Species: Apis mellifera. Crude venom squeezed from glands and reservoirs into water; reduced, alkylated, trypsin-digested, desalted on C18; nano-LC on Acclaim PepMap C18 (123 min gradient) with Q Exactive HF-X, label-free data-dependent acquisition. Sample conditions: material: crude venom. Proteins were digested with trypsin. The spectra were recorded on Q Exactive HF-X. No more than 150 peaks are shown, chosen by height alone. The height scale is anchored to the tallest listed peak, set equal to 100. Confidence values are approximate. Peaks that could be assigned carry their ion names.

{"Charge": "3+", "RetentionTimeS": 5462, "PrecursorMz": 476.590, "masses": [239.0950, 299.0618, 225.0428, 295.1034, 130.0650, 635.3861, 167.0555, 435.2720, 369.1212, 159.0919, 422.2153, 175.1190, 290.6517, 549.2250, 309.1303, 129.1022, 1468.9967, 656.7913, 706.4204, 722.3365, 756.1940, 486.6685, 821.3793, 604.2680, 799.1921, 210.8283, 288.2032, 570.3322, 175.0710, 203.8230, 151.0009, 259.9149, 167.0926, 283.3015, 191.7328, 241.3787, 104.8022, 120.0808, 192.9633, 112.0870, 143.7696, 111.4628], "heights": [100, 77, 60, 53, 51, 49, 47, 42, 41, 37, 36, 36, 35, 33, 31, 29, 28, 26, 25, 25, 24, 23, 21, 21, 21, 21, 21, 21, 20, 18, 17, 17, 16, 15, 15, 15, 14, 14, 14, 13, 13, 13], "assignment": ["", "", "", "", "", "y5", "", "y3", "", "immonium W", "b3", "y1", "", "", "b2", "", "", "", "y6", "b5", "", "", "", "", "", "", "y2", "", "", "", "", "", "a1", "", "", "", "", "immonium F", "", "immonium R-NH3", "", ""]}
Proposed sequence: (+57.02)-HNLWNASLFLR (0.55); H(+57.02)NLWNASLFLR (0.20)
Measured neutral mass: 1426.748 Da